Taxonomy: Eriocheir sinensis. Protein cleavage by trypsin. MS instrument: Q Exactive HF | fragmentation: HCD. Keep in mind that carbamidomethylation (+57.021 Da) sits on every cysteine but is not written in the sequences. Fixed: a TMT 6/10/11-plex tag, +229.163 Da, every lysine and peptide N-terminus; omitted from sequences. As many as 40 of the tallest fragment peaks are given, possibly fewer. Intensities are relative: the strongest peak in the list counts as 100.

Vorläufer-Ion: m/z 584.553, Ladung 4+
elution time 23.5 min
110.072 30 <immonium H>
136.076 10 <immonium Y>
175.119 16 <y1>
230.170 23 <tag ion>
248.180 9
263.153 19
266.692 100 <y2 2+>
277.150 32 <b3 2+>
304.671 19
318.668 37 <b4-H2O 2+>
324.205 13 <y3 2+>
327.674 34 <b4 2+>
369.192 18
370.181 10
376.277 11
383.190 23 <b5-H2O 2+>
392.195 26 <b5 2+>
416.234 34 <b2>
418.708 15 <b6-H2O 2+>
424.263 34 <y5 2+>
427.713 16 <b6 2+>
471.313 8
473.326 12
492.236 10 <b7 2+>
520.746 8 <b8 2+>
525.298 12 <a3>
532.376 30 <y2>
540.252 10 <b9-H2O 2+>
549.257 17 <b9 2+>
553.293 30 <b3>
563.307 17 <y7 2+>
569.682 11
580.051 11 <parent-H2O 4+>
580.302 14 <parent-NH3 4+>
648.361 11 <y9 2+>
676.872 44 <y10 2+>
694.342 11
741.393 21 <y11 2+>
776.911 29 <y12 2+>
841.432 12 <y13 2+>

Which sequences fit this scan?
GEHTEAEGGIYDISN(+0.98)KR
Match confidence: near certain, 99%

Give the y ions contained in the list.
y1, y2, y3, y5, y7, y9, y10, y11, y12 and y13.